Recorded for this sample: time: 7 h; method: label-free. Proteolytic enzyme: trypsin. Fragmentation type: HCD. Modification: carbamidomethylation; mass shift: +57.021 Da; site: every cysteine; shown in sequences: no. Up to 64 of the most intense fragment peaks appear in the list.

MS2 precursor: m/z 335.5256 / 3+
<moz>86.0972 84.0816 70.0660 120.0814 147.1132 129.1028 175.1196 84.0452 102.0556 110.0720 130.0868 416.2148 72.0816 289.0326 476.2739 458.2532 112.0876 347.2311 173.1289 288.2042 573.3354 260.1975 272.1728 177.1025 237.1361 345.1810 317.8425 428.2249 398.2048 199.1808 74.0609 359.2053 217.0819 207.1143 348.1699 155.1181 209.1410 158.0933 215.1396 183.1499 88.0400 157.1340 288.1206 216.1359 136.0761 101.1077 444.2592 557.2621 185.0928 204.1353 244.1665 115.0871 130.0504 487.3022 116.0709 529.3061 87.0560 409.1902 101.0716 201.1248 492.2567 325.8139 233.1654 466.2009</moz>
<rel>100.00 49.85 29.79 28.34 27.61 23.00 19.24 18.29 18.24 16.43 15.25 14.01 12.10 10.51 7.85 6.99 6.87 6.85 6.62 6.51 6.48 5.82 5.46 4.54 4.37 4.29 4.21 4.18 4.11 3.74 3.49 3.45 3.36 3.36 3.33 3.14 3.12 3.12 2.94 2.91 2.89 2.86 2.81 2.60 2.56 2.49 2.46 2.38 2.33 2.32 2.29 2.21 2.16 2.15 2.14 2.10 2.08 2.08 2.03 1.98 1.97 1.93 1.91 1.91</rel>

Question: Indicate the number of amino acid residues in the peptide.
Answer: It has 9 residues.

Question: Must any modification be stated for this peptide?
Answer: None to report.

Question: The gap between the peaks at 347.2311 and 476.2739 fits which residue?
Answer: Taking the difference yields 129.0428, in agreement with glutamate (E), residue mass 129.0426.

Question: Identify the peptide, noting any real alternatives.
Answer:
1) KSEALESIK 99%

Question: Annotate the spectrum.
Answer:
m/z 86.0972: immonium L/I
m/z 84.0816: immonium K-NH3
m/z 147.1132: y1
m/z 129.1028: y1-H2O
m/z 84.0452: immonium E-H2O
m/z 102.0556: immonium E
m/z 130.0868: y1-NH3
m/z 416.2148: b4
m/z 476.2739: y4
m/z 458.2532: y4-H2O
m/z 347.2311: y3
m/z 260.1975: y2
m/z 345.1810: b3
m/z 398.2048: b4-H2O
m/z 74.0609: y1++
m/z 288.1206: internal-SEA
m/z 216.1359: b2
m/z 101.1077: a1
m/z 529.3061: b5

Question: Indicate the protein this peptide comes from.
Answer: Early endosome antigen 1 (EEA1, Q15075), residues 791 to 799.

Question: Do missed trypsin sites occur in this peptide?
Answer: 1 missed, following K1.